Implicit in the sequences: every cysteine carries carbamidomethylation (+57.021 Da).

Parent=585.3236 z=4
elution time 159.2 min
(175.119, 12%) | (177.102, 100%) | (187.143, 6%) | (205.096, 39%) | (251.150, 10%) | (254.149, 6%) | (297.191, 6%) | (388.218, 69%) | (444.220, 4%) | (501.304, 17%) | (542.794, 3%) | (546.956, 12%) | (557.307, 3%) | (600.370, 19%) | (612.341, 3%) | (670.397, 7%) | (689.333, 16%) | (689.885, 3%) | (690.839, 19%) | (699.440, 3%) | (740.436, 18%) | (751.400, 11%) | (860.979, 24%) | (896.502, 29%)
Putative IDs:
1. GFAGTIASGVVHKGDEIVVLPSGK | uncertain
2. GFAGTLASGVVHKGDEIVVLPSGK | uncertain
These differ only by I and L, which have the same mass.
Interpreted peaks for the leading candidate:
m/z 177.102: a2
m/z 205.096: b2
m/z 251.150: y5^2+
m/z 388.218: y4
m/z 501.304: y5
m/z 557.307: y11^2+
m/z 600.370: y6
m/z 612.341: y12-18^2+
m/z 689.885: y13^2+
m/z 690.839: b15-17^2+
m/z 699.440: y7
m/z 860.979: y17^2+
m/z 896.502: y18^2+

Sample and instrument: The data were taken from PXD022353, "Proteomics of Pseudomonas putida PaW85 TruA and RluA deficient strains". The sample under study is from Pseudomonas putida KT2440. Sample conditions: strain: PaW85 (KT2440 isogenic); material: whole cells; genotype: truA deletion; medium: M9 glucose + casamino acids; time: mid-log phase. Digestion protease: trypsin. The spectra were recorded on LTQ Orbitrap XL.